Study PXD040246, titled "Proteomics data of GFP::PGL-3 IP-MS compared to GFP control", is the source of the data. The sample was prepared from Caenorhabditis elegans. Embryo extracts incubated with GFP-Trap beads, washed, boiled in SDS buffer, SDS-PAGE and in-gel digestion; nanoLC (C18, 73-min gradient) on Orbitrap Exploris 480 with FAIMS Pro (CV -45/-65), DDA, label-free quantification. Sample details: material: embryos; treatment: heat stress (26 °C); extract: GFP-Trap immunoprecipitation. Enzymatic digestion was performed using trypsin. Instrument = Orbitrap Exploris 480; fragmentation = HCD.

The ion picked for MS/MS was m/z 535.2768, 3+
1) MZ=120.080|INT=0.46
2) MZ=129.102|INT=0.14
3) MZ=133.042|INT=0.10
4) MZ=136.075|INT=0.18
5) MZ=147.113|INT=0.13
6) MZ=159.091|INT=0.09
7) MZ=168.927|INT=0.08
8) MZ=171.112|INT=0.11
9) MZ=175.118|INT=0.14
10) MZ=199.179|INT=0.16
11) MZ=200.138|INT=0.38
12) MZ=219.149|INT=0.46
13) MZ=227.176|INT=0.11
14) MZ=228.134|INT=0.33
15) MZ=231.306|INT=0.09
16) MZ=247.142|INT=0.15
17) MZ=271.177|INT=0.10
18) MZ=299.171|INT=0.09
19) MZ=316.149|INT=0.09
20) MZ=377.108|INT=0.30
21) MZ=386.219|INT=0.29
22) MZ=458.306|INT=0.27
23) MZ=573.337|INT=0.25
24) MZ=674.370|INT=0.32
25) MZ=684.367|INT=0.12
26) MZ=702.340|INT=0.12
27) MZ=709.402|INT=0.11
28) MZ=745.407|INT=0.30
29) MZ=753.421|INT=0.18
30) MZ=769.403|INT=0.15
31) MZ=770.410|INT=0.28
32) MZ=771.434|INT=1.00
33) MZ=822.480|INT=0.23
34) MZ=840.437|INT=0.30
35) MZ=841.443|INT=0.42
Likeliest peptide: LLC[+57.0215]TDVMPTDGLIR (prob. 0.90)
Formula: C68H118N18O22S2; Monoisotopic mass: 1602.8109 Da; Precursor error: -1.5 ppm; Share of listed intensity explained: 39%; Residues the ladder does not order: C3-V6, P8-T9, G11-I13
Fragment annotation: 133.042 -> C(cam) immonium, 175.118 -> y1, 199.179 -> a2, 227.176 -> b2, 271.177 -> y2-NH3, 316.149 -> int TDV, 377.108 -> int C[+57.0215]TD, 386.219 -> y7^2, 458.306 -> y4, 573.337 -> y5, 702.340 -> b6, 753.421 -> y7-H2O, 771.434 -> y7